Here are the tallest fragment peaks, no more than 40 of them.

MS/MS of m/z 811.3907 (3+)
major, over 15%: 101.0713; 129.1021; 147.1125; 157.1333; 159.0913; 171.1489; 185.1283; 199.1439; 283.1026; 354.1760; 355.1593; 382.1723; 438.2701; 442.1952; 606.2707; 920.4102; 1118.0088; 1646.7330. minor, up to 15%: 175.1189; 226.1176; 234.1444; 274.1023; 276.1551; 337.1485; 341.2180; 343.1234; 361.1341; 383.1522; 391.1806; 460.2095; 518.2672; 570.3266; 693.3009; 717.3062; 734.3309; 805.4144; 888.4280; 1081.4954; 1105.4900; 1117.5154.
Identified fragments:
- 171.1489: a2+
- 129.1021: y1-H2O+
- 199.1439: b2+
- 606.2707: y5+
- 159.0913: immonium W
- 101.0713: immonium Q
- 920.4102: y7+
- 147.1125: y1+
- 1118.0088: y21++ isotope
- 1646.7330: y15+
- 361.1341: int. SGES
- 274.1023: int. SGE
- 734.3309: y6+
- 1105.4900: y10+
- 717.3062: y6-NH3+
- 1117.5154: y21++
- 276.1551: y2+
- 391.1806: y3+
Peptide call: VVSGESVKPEVDTGGAWQSQDEK (0.90)
Modifications: none
Molecular formula: C103H162N28O40
Mass error: -0.0 ppm
Matched intensity: 55%
Protein match: Drosophila melanogaster retrotransposon 1731 sequence (gag, V9H1H4)
Species: Drosophila melanogaster
Precursor neutral mass: 2431.150 Da

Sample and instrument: The analysed material came from Drosophila melanogaster. For digestion, trypsin was used. The instrument was Q Exactive, and the fragmentation method was HCD.